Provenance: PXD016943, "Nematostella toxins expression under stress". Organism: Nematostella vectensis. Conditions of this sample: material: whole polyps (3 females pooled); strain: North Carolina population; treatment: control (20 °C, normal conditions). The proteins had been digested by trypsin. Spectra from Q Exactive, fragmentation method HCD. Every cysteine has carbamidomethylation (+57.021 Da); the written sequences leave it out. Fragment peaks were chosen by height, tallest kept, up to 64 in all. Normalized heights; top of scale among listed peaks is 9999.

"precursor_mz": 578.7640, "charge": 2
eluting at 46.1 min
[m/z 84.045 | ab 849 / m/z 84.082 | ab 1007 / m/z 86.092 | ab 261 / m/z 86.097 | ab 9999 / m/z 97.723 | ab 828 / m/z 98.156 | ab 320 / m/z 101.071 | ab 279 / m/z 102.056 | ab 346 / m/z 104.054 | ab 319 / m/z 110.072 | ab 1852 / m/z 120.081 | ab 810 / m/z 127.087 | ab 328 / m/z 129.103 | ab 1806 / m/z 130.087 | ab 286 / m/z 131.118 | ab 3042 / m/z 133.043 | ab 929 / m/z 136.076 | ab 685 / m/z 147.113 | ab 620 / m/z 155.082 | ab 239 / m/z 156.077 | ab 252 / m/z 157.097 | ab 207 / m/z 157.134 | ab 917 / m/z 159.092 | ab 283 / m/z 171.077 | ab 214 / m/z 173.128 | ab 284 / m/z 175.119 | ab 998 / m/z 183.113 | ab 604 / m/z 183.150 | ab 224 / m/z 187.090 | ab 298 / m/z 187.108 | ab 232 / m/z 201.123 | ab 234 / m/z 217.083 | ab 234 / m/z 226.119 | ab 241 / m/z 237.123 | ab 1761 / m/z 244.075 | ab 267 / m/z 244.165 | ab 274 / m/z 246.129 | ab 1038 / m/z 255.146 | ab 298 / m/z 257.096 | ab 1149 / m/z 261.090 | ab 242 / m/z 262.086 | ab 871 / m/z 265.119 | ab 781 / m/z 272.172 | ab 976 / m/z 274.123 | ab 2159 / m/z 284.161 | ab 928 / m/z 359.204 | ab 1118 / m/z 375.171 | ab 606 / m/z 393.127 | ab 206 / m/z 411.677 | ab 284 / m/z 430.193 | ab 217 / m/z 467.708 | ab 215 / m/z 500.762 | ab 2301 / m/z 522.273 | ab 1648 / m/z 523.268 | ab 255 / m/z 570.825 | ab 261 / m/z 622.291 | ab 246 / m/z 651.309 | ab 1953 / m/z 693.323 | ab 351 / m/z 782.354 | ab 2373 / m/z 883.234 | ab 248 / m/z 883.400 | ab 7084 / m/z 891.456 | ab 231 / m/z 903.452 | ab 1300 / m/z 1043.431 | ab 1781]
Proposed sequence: ICTMEYSPR
Conf.: very high, 99%
Modified residues: only the fixed ones; Formula: C48H77N13O16S2; Monoisotopic mass: 1155.5053 Da; Precursor error: +7.1 ppm; Matched intensity: 58%; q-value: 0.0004; Measured neutral mass: 1155.513 Da; Cleavage: one end was not made by the enzyme
Peaks accounted for: 84.045 = immonium E-H2O; 86.097 = immonium L/I; 102.056 = immonium E; 104.054 = immonium M; 133.043 = immonium C(cam); 136.076 = immonium Y; 175.119 = y1; 244.075 = int CT-H2O; 246.129 = a2; 255.146 = y2-NH3; 261.090 = int ME; 262.086 = int CT; 272.172 = y2; 274.123 = b2; 359.204 = y3; 375.171 = b3; 393.127 = int CTM; 522.273 = y4; 651.309 = y5; 782.354 = y6; 883.400 = y7; 1043.431 = y8